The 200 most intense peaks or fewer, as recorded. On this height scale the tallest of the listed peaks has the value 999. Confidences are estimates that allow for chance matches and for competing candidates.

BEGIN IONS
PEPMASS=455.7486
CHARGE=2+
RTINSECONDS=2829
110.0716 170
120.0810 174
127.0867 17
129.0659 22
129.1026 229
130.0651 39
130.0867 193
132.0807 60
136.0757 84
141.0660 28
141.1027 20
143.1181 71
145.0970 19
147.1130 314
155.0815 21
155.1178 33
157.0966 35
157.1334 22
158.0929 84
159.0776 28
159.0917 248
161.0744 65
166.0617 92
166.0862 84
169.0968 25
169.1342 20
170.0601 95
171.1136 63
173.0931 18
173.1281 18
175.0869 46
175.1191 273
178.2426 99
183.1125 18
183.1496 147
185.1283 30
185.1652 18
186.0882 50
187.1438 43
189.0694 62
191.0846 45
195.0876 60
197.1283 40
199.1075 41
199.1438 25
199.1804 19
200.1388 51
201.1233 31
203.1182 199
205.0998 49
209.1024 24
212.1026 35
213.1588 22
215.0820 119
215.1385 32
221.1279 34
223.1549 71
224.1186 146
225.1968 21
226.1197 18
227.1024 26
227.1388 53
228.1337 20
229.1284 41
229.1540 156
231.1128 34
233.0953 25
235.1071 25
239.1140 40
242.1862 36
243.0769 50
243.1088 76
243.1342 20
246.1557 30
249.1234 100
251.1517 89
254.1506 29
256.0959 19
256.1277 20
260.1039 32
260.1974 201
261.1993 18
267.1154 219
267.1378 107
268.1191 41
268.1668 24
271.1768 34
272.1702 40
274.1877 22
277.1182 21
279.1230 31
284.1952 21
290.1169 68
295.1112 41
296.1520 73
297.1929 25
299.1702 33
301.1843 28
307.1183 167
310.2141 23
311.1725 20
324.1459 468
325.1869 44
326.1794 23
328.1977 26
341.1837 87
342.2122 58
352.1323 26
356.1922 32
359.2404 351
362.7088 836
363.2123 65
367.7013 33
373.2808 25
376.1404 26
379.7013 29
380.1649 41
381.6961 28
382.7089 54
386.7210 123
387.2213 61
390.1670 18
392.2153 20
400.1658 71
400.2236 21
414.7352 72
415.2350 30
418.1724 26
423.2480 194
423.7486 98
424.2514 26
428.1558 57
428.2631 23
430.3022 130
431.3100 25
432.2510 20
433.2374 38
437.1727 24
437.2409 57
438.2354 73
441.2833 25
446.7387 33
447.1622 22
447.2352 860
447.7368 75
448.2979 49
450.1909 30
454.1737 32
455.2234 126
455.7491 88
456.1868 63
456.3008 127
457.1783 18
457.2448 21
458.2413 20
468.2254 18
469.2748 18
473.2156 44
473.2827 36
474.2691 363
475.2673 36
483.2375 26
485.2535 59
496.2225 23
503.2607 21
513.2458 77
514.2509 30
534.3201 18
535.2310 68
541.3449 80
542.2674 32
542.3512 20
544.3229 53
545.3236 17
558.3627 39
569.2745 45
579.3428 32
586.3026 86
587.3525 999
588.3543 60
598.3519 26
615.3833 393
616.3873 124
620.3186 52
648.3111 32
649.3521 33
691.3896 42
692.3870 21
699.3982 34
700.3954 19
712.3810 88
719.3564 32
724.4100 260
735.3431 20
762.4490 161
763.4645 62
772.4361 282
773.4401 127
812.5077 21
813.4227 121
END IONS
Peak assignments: 175.1191 [y1], 246.1557 [y2], 359.2404 [y3], 474.2691 [y4], 587.3525 [y5], 724.4100 [y6], 362.7088 [y6++], 324.1459 [b2], 158.0929 [y1-NH3], 229.1284 [y2-NH3], 342.2122 [y3-NH3], 296.1520 [a2], 446.7387 [prec-H2O++], 447.2352 [prec-NH3++], 455.7491 [prec++], 157.1334 [int LA-CO], 185.1283 [int LA], 223.1549 [int HL-CO], 251.1517 [int HL], 110.0716 [H immonium], 159.0917 [W immonium], 363.2123 [y6++ M+1], 447.7368 [prec-NH3++ M+1], 588.3543 [y5 M+1]
Peptide: WHLDLAR (secure, 99%)
Mods: none
Monoisotopic mass: 909.4821 Da
Mass error: +0.6 ppm
Bonds covered: 6 of 6
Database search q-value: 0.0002
Order taken from the database: none

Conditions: Taxonomy: Moorella thermoacetica ATCC 39073. The sample: strain: ATCC 39073. Protein cleavage by trypsin. Setup: Orbitrap Fusion Lumos, HCD.